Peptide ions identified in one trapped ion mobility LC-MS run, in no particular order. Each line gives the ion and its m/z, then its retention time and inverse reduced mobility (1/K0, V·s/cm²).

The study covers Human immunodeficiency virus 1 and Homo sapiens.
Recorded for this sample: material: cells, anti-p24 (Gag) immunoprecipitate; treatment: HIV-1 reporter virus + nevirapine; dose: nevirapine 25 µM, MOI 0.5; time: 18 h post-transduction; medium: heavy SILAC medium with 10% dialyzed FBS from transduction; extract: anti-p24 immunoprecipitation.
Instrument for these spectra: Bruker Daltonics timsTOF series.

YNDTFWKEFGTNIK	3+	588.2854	27.6	0.842
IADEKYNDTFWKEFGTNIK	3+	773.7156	26.2	1.008
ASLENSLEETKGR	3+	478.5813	10.0	0.797